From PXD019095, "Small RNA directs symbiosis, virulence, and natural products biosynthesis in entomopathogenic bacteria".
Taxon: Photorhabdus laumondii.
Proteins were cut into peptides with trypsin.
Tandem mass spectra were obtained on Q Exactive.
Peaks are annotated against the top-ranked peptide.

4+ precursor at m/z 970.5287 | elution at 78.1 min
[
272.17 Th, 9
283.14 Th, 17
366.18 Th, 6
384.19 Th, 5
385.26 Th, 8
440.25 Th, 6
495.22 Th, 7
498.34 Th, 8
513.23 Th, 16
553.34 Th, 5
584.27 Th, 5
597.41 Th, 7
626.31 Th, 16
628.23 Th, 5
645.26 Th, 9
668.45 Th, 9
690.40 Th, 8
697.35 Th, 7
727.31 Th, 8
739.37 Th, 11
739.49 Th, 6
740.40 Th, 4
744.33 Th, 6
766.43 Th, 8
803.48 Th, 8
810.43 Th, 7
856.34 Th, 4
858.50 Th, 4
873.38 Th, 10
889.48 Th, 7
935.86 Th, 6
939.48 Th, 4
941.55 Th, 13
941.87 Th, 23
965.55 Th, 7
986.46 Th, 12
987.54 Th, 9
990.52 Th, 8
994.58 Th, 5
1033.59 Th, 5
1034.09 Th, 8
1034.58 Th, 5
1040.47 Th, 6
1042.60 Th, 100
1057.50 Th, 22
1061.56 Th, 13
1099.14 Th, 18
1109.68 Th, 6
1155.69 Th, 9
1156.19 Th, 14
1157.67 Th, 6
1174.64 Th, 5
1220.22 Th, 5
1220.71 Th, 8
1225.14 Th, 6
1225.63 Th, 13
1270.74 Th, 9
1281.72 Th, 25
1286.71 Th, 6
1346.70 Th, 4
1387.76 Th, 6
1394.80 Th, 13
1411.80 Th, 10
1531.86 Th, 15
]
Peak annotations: 1042.60 = y20^2, 1281.72 = y12, 1057.50 = b10, 1099.14 = y21^2, 283.14 = PGQ internal, 626.31 = PGQTEL internal, 513.23 = PGQTE internal, 1531.86 = y14, 1156.19 = y22^2+i, 1394.80 = y13, 986.46 = b9, 1411.80 = y27^2, 873.38 = b8, 645.26 = b6, 668.45 = y6, 272.17 = y2, 1155.69 = y22^2, 1270.74 = y24^2, 766.43 = y14^2, 727.31 = b7-NH3, 1034.09 = y20-NH3^2, 1220.71 = y23^2+i, 385.26 = y3, 498.34 = y4, 597.41 = y5, 744.33 = b7, 1040.47 = b10-NH3, 739.49 = y7, 1109.68 = y10, 440.25 = PTGLA internal, 553.34 = PTGLAI internal, 1033.59 = y20-H2O^2, 1220.22 = y23^2, 384.19 = PGQT internal, 1034.58 = y20-NH3^2+i, 628.23 = b6-NH3, 856.34 = b8-NH3, 858.50 = y16^2
Rank 1: AC[Carbamidomethyl]LDNAVELAPGQTELLPTGLAIHIGDEQLAAVILPR (prob. 0.90)
Bonds covered: 21 of 36; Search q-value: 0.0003; Protein: Deoxyuridine 5'-triphosphate nucleotidohydrolase (dut, Q7MAX3); Protein positions: 35-71; Taxon: Photorhabdus laumondii; Measured neutral mass: 3878.086 Da
Likely also present: LIITITEGIPTLDMLAVK [z=2] - 987.54 = y9, 1157.67 = y11, 1286.71 = y12, 1387.76 = y13